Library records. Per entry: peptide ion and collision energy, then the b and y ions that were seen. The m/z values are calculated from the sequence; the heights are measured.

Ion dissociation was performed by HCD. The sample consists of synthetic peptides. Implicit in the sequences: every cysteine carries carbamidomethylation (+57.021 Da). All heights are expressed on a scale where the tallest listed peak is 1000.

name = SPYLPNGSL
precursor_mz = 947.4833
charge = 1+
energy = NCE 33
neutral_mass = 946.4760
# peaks
'132.102': 11 y1
'185.092': 202 b2
'219.134': 28 y2
'276.155': 14 y3
'348.155': 842 b3
'390.198': 60 y4
'461.239': 201 b4
'487.251': 1000 y5
'558.292': 14 b5
'600.335': 130 y6
'729.357': 9 b7
'816.389': 11 b8
'860.451': 7 y8

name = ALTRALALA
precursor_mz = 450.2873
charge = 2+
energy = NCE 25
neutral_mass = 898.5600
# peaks
'185.128': 127 b2
'203.139': 216 y2
'257.161': 3 b5++
'274.176': 26 y3
'286.176': 3 b3
'313.703': 35 b6++
'349.221': 126 b7++
'387.260': 2 y4
'405.763': 36 b8++
'414.769': 3 y8++
'442.277': 21 b4
'458.297': 1 y5
'513.314': 40 b5
'614.398': 11 y6
'626.398': 185 b6
'697.436': 1000 b7
'715.446': 144 y7
'810.520': 211 b8
'828.530': 7 y8

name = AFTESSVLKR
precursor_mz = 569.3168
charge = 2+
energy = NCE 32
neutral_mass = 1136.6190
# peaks
'175.119': 524 y1
'219.113': 420 b2
'303.214': 95 y2
'320.160': 153 b3
'345.219': 73 y6++
'409.740': 58 y7++
'416.298': 100 y3
'449.203': 23 b4
'460.264': 483 y8++
'515.366': 117 y4
'533.798': 273 y9++
'602.398': 345 y5
'689.430': 752 y6
'818.473': 458 y7
'919.521': 1000 y8
'1066.589': 40 y9

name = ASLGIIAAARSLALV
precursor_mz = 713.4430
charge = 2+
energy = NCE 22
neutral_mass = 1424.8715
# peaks
'118.086': 13 y1
'159.076': 7 b2
'231.170': 379 y2
'272.160': 29 b3
'302.207': 185 y3
'329.182': 116 b4
'415.292': 29 y4
'442.266': 304 b5
'462.785': 30 b10++
'502.324': 37 y5
'506.301': 49 b11++
'549.356': 29 y11++
'555.350': 167 b6
'562.843': 207 b12++
'577.866': 7 y12++
'598.362': 1000 b13++
'626.387': 123 b7
'634.408': 33 y13++
'654.904': 555 b14++
'658.425': 108 y6
'697.424': 77 b8
'729.462': 176 y7
'768.461': 44 b9
'800.499': 239 y8
'871.536': 374 y9
'924.562': 93 b10
'984.620': 451 y10
'1011.595': 59 b11
'1097.704': 36 y11
'1124.679': 270 b12
'1154.726': 65 y12
'1195.716': 469 b13
'1308.800': 24 b14

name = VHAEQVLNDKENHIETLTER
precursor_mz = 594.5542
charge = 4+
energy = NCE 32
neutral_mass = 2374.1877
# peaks
'175.119': 177 y1
'237.135': 662 b2
'283.140': 80 b5++
'308.172': 109 b3
'332.674': 40 b6++
'405.209': 137 y3
'431.237': 30 y7++
'437.214': 67 b4
'457.241': 51 y11+++
'499.767': 52 y8++
'505.583': 122 b13+++
'518.293': 115 y4
'533.597': 45 y13+++
'543.278': 46 b14+++
'556.788': 121 y9++
'565.273': 524 b5
'571.292': 57 y14+++
'586.292': 95 b15+++
'619.341': 496 y5
'621.310': 67 y10++
'632.320': 39 b11++
'647.001': 36 y16+++
'664.341': 459 b6
'685.357': 212 y11++
'689.341': 119 b12++
'690.015': 36 y17+++
'713.694': 329 y18+++
'734.366': 72 b19+++
'742.871': 226 y12++
'748.384': 1000 y6
'757.871': 239 b13++
'759.380': 110 y19+++
'777.425': 72 b7
'799.892': 613 y13++
'856.434': 394 y14++
'861.468': 276 y7
'891.468': 26 b8
'905.968': 165 y15++
'969.998': 34 y16++
'998.527': 60 y8
'1006.495': 32 b9
'1112.569': 76 y9
'1241.612': 44 y10